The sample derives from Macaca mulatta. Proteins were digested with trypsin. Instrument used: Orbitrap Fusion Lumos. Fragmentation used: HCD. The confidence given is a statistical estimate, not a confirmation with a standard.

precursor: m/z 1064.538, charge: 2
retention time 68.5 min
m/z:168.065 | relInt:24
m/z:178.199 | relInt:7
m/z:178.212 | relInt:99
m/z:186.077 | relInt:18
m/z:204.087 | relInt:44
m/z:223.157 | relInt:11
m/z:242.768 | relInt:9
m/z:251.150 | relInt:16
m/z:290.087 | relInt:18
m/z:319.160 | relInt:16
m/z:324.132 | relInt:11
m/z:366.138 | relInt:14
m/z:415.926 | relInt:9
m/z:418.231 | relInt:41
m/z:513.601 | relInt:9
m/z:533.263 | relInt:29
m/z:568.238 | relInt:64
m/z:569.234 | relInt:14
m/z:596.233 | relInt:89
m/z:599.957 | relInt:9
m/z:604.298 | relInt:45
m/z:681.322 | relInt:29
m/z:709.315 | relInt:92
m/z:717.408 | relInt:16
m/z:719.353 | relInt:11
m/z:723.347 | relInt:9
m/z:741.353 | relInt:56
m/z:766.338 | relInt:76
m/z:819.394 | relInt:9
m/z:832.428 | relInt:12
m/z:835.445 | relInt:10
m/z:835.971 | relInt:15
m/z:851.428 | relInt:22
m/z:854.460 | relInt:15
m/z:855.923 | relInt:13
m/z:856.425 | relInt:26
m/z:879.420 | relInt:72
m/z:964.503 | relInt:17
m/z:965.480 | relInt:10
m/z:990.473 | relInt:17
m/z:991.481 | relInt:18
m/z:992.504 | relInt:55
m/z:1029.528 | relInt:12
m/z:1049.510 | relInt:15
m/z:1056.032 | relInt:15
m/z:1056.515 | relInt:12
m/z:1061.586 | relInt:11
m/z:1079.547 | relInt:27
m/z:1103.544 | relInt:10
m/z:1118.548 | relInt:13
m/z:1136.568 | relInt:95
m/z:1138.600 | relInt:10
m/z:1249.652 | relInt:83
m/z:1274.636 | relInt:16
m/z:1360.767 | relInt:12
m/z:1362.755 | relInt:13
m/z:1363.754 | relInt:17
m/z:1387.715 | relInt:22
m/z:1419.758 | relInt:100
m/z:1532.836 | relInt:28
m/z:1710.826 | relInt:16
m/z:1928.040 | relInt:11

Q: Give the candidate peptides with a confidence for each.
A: {"AEEEHLGILGPQLHADVGDK": "firm, 99%"}

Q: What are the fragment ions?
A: 223.16 -> internal HL-CO, 251.15 -> internal HL, 319.16 -> y(3)+, 324.13 -> internal HAD, 418.23 -> y(4)+, 533.26 -> y(5)+, 568.24 -> a(5)+, 596.23 -> b(5)+, 604.30 -> y(6)+, 681.32 -> a(6)+, 709.32 -> b(6)+, 723.35 -> y(7)-H2O+, 741.35 -> y(7)+, 766.34 -> b(7)+, 835.45 -> y(16)++, 851.43 -> a(8)+, 855.92 -> b(16)++, 856.43 -> b(16)++ isotope, 879.42 -> b(8)+, 964.50 -> y(18)++, 965.48 -> y(9)-NH3+, 991.48 -> b(19)++, 992.50 -> b(9)+, 1049.51 -> b(10)+, 1056.03 -> prec-NH3++, 1079.55 -> y(10)+, 1118.55 -> y(11)-H2O+, 1136.57 -> y(11)+, 1249.65 -> y(12)+, 1274.64 -> b(12)+, 1362.76 -> y(13)+, 1363.75 -> y(13)+ isotope, 1387.72 -> b(13)+, 1419.76 -> y(14)+, 1532.84 -> y(15)+, 1710.83 -> b(16)+